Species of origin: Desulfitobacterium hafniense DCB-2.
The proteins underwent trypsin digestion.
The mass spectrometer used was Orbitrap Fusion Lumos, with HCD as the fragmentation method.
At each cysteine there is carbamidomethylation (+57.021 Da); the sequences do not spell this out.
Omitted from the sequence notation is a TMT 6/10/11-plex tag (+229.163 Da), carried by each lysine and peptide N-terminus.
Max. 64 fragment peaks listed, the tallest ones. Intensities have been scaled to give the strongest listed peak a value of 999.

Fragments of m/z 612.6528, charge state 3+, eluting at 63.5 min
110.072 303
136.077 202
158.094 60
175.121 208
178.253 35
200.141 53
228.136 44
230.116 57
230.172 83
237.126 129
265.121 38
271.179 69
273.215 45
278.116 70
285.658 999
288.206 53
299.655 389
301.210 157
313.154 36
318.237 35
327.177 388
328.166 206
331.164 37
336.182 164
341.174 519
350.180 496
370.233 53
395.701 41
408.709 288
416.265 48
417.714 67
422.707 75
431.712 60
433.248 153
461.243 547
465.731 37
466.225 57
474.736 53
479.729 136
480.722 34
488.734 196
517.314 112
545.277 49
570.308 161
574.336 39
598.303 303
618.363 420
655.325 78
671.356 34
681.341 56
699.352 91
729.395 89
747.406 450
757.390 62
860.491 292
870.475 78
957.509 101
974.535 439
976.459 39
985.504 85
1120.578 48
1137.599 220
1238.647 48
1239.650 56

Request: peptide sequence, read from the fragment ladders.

The precursor ion at m/z 612.6528 carries charge 3+, so its neutral mass is 1834.937 Da.

Take water plus a proton (19.018) as the start and read the y series from the C-terminus:
y1 175.121: +156.103 = R
y2 288.206: +113.085 = L/I
y3 416.265: +128.059 = Q
y4 517.314: +101.049 = T
y5 618.363: +101.049 = T
y6 747.406: +129.043 = E
y7 860.491: +113.085 = L/I
y8 974.535: +114.044 = N
y9 1137.599: +163.064 = Y
y10 1238.647: +101.048 = T
What is left from the last y ion to MH+: 597.30 = a gap of unknown composition

The b series is read from the N-terminus and starts from a proton (1.007):
b1 301.210: +300.203 = A with the terminal +229.16
b2 461.243: +160.033 = C(+57.02)
b3 598.303: +137.060 = H
b4 699.352: +101.049 = T
b6 976.459: +277.107 = possibly N + Y (order not shown)

So the match is ACHTYNLETTQIR, and its mass works out to 1834.920 Da. The masses do not tell L from I, so that choice is not read from the ladders.

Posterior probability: 0.99
Ion assignments: 110.072 [imm. H], 136.077 [imm. Y], 158.094 [y1-NH3], 175.121 [y1], 200.141 [NL-CO internal], 228.136 [NL internal], 230.116 [TQ internal], 230.172 [whole tag], 237.126 [TY-CO internal], 265.121 [TY internal], 271.179 [y2-NH3], 273.215 [a1], 278.116 [YN internal], 288.206 [y2], 299.655 [b3^2], 301.210 [b1], 313.154 [TTQ-H2O internal], 331.164 [TTQ internal], 341.174 [b4-H2O^2], 350.180 [b4^2], 416.265 [y3], 422.707 [b5-H2O^2], 431.712 [b5^2], 433.248 [a2], 461.243 [b2], 479.729 [b6-H2O^2], 488.734 [b6^2], 517.314 [y4], 545.277 [b7^2], 570.308 [a3], 598.303 [b3], 618.363 [y5], 671.356 [a4], 681.341 [b4-H2O], 699.352 [b4], 729.395 [y6-H2O], 747.406 [y6], 860.491 [y7], 957.509 [y8-NH3], 974.535 [y8], 976.459 [b6], 1120.578 [y9-NH3], 1137.599 [y9], 1238.647 [y10], 1239.650 [y10 M+1]